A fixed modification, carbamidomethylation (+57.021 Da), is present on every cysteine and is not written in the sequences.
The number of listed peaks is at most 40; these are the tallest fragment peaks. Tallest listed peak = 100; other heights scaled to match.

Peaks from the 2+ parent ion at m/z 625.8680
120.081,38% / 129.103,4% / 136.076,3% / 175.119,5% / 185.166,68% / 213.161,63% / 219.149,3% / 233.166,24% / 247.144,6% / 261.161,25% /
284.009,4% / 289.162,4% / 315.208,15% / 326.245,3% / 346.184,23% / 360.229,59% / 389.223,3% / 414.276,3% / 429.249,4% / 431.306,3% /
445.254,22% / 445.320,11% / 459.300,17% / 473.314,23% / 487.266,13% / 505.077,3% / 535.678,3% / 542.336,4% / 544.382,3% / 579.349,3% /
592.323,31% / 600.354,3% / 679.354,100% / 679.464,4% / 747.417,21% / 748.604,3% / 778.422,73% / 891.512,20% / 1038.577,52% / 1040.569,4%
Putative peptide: IVFLVSFVGNR (confidence 99%)
Modifications: none; Formula: C60H95N15O14; Precursor mass error: +2.5 ppm; Explained intensity: 86%; Bond coverage: 9 of 10; Protein: Inositol 1,4,5-trisphosphate-gated calcium channel ITPR2 (ITPR2, Q14571); Location: 2320-2330; Species: Homo sapiens; Precursor neutral mass: 1249.721 Da; Order not fixed by the main ion series: I1-V2
Fragment annotation:
120.081,38% [immonium F] / 129.103,4% [?] / 136.076,3% [?] / 175.119,5% [y1] / 185.166,68% [a2] / 213.161,63% [b2] / 219.149,3% [internal VF-CO] / 233.166,24% [internal FL-CO] / 247.144,6% [internal VF] / 261.161,25% [internal FL] /
284.009,4% [?] / 289.162,4% [y2] / 315.208,15% [?] / 326.245,3% [?] / 346.184,23% [y3] / 360.229,59% [b3] / 389.223,3% [?] / 414.276,3% [?] / 429.249,4% [?] / 431.306,3% [?] /
445.254,22% [y4] / 445.320,11% [a4] / 459.300,17% [internal VFLV] / 473.314,23% [b4] / 487.266,13% [?] / 505.077,3% [?] / 535.678,3% [?] / 542.336,4% [?] / 544.382,3% [?] / 579.349,3% [?] /
592.323,31% [y5] / 600.354,3% [?] / 679.354,100% [y6] / 679.464,4% [?] / 747.417,21% [?] / 748.604,3% [?] / 778.422,73% [y7] / 891.512,20% [y8] / 1038.577,52% [y9] / 1040.569,4% [?]

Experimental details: The specimen is from Homo sapiens. Enzyme: trypsin. The method of fragmentation was HCD.